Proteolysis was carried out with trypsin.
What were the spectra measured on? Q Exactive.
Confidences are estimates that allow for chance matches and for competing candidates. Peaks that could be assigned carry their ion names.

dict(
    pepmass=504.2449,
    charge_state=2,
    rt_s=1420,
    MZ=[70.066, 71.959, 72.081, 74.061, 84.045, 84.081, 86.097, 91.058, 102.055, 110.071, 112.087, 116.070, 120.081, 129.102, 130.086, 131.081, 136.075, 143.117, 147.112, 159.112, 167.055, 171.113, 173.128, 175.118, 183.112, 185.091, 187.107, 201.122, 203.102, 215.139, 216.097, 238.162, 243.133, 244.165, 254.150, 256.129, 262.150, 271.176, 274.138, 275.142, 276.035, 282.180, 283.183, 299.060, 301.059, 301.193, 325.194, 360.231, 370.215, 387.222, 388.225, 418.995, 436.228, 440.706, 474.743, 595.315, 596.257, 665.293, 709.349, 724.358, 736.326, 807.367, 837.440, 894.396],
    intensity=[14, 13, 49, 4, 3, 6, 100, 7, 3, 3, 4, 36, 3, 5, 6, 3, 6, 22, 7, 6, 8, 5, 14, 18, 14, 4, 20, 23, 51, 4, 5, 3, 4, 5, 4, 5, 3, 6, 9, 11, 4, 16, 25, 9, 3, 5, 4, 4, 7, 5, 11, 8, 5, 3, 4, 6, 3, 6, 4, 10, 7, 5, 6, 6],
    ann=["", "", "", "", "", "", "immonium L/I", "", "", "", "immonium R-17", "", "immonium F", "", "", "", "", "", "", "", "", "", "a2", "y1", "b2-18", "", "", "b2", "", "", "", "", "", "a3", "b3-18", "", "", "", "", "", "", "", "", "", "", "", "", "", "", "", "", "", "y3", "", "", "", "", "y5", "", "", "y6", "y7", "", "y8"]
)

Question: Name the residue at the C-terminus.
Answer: Residue: arginine (R).

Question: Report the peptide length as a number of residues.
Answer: 9 residues long.

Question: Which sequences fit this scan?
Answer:
1. LSAANDNFR, probability 99%

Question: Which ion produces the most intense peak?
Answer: The ion observed at m/z 86.097 is immonium L/I. It represents the immonium ion of leucine or isoleucine.

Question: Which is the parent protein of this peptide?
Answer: Urease subunit alpha (ureC, A0A0K2G9Q9), residues 399 to 407.

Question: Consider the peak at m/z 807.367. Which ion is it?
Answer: The identity of the m/z 807.367 peak is y7: the last 7 residues (AANDNFR), charge 1+.